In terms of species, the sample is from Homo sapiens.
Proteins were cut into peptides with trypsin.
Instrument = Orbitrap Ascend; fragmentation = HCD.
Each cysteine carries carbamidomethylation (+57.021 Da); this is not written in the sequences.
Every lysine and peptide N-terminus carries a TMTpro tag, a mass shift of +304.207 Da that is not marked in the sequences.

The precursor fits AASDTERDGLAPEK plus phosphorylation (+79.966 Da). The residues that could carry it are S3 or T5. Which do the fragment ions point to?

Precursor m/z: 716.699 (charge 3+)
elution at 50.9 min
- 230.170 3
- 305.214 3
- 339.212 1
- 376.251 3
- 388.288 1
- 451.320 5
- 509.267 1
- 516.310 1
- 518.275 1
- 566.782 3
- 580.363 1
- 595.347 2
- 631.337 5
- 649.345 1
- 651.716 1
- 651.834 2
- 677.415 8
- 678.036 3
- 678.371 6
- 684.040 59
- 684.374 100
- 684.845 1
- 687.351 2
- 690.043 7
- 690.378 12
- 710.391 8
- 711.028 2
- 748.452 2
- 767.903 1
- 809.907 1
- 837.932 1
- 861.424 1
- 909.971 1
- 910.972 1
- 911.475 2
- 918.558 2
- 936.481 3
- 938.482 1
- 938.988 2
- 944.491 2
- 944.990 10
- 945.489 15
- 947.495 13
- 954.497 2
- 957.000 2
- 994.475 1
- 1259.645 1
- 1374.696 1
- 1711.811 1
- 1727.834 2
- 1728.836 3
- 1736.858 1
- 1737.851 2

On the basis of y10++ at 710.391 and y11++ at 767.903, the site that fits is S3, not T5. With the modification at S3, the peptide reads AAS(+79.97)DTERDGLAPEK.

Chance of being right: 98%
Peak labels: tag ion at 305.214 | y3++ at 339.212 | b1+ at 376.251 | y1+ at 451.320 | b7-H3PO4++ at 509.267 | b3-H3PO4+ at 516.310 | b8-H3PO4++ at 566.782 | y2+ at 580.363 | y8++ at 595.347 | b4-H3PO4+ at 631.337 | b10-H3PO4++ at 651.834 | y3+ at 677.415 | parent-H3PO4+++ at 684.040 | parent-H3PO4+++ M+1 at 684.374 | b11-H3PO4++ at 687.351 | y10++ at 710.391 | parent-NH3+++ at 711.028 | y4+ at 748.452 | y11++ at 767.903 | y13-H3PO4++ at 837.932 | b6-H3PO4+ at 861.424 | y6+ at 918.558